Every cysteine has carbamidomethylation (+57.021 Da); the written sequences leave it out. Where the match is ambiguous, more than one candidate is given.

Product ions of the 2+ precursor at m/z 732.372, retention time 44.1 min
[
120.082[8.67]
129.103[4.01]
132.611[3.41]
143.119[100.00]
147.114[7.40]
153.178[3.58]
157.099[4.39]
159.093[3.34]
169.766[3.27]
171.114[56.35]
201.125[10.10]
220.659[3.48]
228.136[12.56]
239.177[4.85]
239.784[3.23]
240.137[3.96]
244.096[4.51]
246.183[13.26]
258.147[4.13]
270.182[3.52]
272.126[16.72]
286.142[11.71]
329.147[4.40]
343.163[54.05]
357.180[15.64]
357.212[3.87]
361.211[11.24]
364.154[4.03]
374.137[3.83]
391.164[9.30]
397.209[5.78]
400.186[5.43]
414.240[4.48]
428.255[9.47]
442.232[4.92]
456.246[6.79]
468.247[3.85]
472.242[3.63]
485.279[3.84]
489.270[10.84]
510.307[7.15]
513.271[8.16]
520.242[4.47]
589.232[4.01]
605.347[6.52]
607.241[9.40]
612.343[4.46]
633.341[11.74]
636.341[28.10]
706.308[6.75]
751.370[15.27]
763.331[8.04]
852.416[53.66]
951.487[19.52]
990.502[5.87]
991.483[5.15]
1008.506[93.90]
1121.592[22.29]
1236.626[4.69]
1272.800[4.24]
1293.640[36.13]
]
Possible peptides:
#1 AVGDIGVTDFQDVK 0.99
PTMs: none; Molecular formula: C64H102N16O23; Explained intensity: 83%; Protein: Cleavage and polyadenylation specificity factor subunit 6 (LOC113500207, A0A7E5W943); Protein's organism: Trichoplusia ni; Precursor neutral mass: 1462.729 Da; Order taken from the database: A1-V2
Fragment assignments:
a_2: 143.119
y_9: 1008.506
b_2: 171.114
b_4: 343.163
y_7: 852.416
y_12: 1293.640
y_5: 636.341
y_10: 1121.592
y_8: 951.487
int. VGD: 272.126
y_6: 751.370
y_2: 246.183
b_3: 228.136
int. GDI: 286.142
y_3: 361.211
y_4: 489.270
int. VT: 201.125
a_5: 428.255
int. DFQ: 391.164
immonium F: 120.082
b_6: 513.271
y_1: 147.114
b_5: 456.246
y_9-H2O: 990.502
y_9-NH3: 991.483
y_11: 1236.626
int. QD: 244.096
b_7: 612.343
int. VG: 157.099
int. GVT: 258.147
int. TDF: 364.154
y_1-H2O: 129.103
int. GVT-H2O: 240.137
a_6: 485.279
y_4-NH3: 472.242
int. IGV: 270.182

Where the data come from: Sample: Trichoplusia ni. Experimental condition: strain: High Five cells; material: purified recombinant human UBR4/KCMF1/CALM1 complex with copurified insect proteins; extract: HisTrap affinity and size-exclusion purification. enzyme=trypsin. Precursors were fragmented using HCD; instrument: Orbitrap Exploris 480.